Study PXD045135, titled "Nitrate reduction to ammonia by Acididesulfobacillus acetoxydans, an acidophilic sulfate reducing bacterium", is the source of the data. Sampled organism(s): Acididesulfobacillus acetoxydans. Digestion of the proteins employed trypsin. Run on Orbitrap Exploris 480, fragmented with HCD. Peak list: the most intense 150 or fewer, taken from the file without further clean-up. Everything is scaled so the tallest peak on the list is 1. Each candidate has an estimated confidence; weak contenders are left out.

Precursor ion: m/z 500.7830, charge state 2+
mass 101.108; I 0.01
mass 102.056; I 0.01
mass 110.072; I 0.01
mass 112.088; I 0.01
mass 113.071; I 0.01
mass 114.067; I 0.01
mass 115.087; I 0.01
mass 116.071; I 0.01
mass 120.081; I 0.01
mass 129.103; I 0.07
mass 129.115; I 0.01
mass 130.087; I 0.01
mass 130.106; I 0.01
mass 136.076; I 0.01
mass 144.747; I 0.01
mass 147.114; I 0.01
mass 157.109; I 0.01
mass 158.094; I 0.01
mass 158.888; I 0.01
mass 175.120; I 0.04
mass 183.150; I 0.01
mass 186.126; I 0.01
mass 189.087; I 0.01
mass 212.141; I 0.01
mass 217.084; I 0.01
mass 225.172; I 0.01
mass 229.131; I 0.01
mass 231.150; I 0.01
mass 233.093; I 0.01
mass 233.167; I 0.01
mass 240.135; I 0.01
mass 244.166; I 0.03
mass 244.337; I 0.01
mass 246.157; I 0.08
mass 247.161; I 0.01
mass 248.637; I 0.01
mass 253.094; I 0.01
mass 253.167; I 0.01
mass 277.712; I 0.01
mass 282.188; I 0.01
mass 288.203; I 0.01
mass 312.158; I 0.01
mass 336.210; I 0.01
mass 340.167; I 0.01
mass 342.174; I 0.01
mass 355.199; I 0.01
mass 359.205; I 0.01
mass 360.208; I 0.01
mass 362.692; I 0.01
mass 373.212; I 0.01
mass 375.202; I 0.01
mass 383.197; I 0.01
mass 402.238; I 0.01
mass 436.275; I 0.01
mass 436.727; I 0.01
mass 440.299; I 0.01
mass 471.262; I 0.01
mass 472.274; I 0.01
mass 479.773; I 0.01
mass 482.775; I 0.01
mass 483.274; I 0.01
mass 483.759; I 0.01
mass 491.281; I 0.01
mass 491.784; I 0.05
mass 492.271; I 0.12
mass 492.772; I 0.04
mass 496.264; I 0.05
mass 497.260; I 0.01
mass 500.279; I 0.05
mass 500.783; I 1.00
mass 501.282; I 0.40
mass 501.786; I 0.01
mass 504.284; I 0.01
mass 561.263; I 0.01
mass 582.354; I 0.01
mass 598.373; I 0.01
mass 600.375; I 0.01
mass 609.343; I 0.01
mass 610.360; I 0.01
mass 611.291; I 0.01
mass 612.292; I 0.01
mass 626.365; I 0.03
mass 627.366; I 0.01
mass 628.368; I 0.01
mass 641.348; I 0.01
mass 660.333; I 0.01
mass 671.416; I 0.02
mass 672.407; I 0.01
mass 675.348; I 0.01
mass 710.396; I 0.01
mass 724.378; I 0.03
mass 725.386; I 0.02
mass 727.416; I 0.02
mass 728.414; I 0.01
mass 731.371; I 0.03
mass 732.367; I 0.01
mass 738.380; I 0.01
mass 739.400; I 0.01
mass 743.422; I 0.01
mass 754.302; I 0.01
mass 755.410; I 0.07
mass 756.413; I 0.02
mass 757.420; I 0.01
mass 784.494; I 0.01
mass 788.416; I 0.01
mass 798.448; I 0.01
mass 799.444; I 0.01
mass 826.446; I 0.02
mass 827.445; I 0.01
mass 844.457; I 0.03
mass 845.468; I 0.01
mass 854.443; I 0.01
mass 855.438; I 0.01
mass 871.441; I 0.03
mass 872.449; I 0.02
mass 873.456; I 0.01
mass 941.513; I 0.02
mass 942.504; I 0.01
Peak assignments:
imm(E) 102.056
imm(R-NH3) 112.088
a_1 129.115
y_1-H2O 157.109
y_1-NH3 158.094
y_1 175.120
b_4-NH3++ 212.141
y_2-NH3 229.131
y_2 246.157
y_2 M+1 247.161
b_2-NH3 253.167
y_3 375.202
b_4 440.299
precursor-NH3++ 492.271
precursor-NH3++ M+1 492.772
precursor++ 500.783
precursor++ M+1 501.282
precursor++ M+2 501.786
y_5 561.263
a_6 598.373
b_6-NH3 609.343
b_6 626.365
b_6 M+1 627.366
y_6 660.333
a_7 727.416
a_7 M+1 728.414
y_7 731.371
b_7-NH3 738.380
b_7 755.410
b_7 M+1 756.413
b_7 M+2 757.420
a_8 798.448
a_8 M+1 799.444
b_8 826.446
b_8 M+1 827.445
y_8 844.457
y_8 M+1 845.468
Possible identities:
- RIAVGEEAR - confident
Modified residues: none
Elemental formula: C41H73N15O14
Monoisotopic mass: 999.5461 Da
Error: +5.3 ppm
Explained intensity: 74%
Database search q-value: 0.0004
Protein: Cell shape-determining protein MreB (mreB, A0A8S0W6C3)
Position in protein: 62-70
Measured neutral mass: 999.551 Da
Likely interfering peptide: KFLDHPSR, charge 2, m/z 500.27; its peaks: y_3 359.205, y_4 496.264, b_4 504.284, y_5 611.291, b_5 641.348, y_6 724.378, y_7 871.441